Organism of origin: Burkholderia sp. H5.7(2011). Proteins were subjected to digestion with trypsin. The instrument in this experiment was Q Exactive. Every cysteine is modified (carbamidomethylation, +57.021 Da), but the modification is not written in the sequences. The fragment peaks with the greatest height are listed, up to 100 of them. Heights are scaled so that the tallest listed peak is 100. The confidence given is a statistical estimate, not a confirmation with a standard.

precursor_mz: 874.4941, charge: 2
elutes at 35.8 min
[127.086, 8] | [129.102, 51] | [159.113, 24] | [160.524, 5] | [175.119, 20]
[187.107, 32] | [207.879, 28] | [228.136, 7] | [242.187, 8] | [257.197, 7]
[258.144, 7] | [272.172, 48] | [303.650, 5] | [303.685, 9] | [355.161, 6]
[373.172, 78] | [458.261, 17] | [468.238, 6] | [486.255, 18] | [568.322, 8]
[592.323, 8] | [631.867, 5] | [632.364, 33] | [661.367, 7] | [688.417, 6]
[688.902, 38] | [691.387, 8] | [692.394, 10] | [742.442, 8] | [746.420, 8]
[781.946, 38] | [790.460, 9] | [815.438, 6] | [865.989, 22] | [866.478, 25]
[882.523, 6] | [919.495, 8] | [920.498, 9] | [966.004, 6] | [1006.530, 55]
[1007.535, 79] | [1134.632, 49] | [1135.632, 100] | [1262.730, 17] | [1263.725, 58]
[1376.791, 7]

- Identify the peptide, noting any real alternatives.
  1) SVADIKKSEVVAQFAR (99%)

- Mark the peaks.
  159.11 -> a2, 175.12 -> y1, 187.11 -> b2, 258.14 -> b3, 355.16 -> b4-18, 373.17 -> b4, 458.26 -> a5, 468.24 -> b5-18, 486.26 -> b5, 592.32 -> y5, 631.87 -> y11^2, 688.42 -> y12^2, 691.39 -> y6, 742.44 -> b7, 790.46 -> y7, 865.99 -> precursor-17^2, 919.50 -> y8, 920.50 -> y8 iso1, 1006.53 -> y9, 1134.63 -> y10, 1262.73 -> y11

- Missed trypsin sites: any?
  2: after K6 and K7.

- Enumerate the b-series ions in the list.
  b2, b3, b4, b5 and b7.

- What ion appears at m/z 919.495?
  The peak at m/z 919.495 is the ion y8, which here means the last 8 residues (EVVAQFAR), charge 1+.